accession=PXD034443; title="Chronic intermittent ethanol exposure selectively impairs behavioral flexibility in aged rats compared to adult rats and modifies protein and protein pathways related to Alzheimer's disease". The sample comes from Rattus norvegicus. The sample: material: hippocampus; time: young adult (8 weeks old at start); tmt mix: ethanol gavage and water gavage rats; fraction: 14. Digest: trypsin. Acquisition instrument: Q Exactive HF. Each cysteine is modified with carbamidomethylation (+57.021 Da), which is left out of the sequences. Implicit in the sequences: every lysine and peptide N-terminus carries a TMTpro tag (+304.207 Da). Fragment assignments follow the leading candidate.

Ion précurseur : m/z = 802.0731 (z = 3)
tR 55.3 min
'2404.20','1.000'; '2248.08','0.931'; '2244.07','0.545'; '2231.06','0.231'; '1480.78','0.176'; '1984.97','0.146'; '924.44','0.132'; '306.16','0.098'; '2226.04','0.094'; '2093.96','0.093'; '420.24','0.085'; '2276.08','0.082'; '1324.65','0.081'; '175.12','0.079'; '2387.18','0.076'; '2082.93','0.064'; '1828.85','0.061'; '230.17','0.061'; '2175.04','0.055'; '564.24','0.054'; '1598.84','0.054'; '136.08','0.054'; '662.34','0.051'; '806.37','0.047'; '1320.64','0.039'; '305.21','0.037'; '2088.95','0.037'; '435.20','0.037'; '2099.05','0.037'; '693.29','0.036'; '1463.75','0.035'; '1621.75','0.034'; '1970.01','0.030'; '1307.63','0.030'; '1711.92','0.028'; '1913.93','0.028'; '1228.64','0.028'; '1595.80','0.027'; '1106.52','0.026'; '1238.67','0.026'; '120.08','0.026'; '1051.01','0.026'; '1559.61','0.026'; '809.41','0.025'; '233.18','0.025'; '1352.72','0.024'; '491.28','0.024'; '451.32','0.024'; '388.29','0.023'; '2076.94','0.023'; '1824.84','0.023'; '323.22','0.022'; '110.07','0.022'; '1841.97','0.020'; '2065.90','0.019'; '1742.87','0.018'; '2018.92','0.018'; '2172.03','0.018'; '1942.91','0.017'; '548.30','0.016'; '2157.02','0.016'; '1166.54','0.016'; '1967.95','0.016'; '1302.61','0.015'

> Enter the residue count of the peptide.
A total of 15 residues.

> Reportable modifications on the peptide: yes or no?
No, none.

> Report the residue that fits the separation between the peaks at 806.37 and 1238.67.
The residue mass of lysine (K) with a TMTpro tag is 432.30, which matches the gap of 432.30.

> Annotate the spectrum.
2404.20: parent | 1480.78: y9 | 1984.97: y14 | 924.44: b6 | 306.16: y2 | 420.24: b1 | 175.12: y1 | 564.24: y4 | 1598.84: b9 | 662.34: b4 | 806.37: y6 | 305.21: tag ion | 435.20: y3 | 2099.05: b13 | 693.29: y5 | 1463.75: y9-NH3 | 1970.01: b12 | 1711.92: b10 | 1913.93: y13 | 1595.80: y10 | 1238.67: y7 | 120.08: imm F | 809.41: b5 | 1352.72: y8 | 491.28: b2 | 1742.87: y11 | 548.30: b3 | 1166.54: b8 | 1967.95: y14-NH3

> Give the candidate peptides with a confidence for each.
{"DAGNFDQNKLEEEMR": "secure"}

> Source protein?
Probable ATP-dependent RNA helicase DDX46 (Ddx46, Q62780), residues 147 to 161.